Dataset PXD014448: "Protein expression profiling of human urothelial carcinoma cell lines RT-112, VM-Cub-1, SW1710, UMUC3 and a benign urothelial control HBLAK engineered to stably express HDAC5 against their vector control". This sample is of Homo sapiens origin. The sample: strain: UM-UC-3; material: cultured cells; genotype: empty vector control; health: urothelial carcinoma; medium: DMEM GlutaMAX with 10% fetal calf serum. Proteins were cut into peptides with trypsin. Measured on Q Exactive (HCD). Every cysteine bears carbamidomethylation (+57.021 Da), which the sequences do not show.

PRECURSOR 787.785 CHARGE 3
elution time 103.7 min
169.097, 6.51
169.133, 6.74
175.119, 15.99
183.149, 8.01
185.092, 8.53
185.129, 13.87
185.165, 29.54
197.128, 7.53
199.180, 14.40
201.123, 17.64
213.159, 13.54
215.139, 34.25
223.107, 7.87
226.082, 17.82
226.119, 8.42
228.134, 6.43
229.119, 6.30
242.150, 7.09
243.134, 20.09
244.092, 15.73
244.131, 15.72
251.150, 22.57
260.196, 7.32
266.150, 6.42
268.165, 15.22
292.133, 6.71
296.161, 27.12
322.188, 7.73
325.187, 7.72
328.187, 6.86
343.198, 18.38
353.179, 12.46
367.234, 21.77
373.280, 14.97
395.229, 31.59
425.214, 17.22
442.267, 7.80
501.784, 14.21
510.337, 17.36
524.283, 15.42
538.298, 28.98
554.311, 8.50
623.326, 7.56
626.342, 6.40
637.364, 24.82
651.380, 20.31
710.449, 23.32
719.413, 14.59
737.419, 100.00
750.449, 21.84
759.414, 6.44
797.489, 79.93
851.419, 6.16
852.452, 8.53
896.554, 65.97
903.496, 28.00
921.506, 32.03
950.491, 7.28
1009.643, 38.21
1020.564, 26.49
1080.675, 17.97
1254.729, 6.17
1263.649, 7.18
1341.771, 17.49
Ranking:
* [Gln->pyro-Glu]-QAIVDKVPSVSSSALVSSLHLLK, probability 0.99
PTMs: cyclisation to pyroglutamate on the N-terminus; Calculated mass: 2360.3315 Da; Matched intensity: 69%; Bond coverage: 14 of 22; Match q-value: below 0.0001; Protein match: Coatomer subunit gamma-1 (COPG1, Q9Y678); Location: 146-168; Taxon: Homo sapiens; Measured neutral mass: 2360.333 Da
What each peak is:
169.133: internal-VP-CO
185.092: internal-PS
185.129: internal-AI
185.165: internal-IV-CO
197.128: internal-VP
201.123: internal-SL
213.159: internal-IV
244.131: internal-DK
251.150: internal-LH
260.196: y2+
268.165: a3+
296.161: b3+
328.187: internal-IVD
343.198: internal-VDK
367.234: a4+
373.280: y3+
395.229: b4+
425.214: internal-SSLH
442.267: internal-VDKV
501.784: b10-H2O++
510.337: y4+
554.311: b11++
710.449: y6+
719.413: b7-H2O+
737.419: b7+
797.489: y7+
896.554: y8+
903.496: b9-H2O+
921.506: b9+
1009.643: y9+
1020.564: b10+
1080.675: y10+
1254.729: y12+
1263.649: b13-H2O+
1341.771: y13+